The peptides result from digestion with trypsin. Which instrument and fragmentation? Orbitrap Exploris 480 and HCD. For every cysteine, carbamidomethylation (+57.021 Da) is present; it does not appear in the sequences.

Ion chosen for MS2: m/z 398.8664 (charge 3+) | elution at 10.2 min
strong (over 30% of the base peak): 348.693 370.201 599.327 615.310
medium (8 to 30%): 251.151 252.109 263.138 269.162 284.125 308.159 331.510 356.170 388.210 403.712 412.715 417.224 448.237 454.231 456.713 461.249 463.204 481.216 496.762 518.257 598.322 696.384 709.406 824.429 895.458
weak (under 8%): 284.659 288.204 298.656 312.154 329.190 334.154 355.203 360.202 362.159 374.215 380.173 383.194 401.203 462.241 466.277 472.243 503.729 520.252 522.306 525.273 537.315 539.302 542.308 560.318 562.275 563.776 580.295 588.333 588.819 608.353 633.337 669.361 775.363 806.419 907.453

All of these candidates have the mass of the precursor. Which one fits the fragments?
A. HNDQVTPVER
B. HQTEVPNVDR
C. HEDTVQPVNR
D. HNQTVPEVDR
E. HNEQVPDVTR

Choice D (HNQTVPEVDR).

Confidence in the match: 99%
Ion assignments: 518.257 -> y4; 615.310 -> y5; 308.159 -> y5(2+); 472.243 -> y8(2+); 252.109 -> b2; 481.216 -> b4; 362.159 -> b3-H2O; 463.204 -> b4-H2O; 562.275 -> b5-H2O
Further peaks fit a co-eluting peptide: TVPADTAAYKR (3+, m/z 398.22): 466.277 -> y3; 537.315 -> y4; 608.353 -> y5; 824.429 -> y7; 895.458 -> y8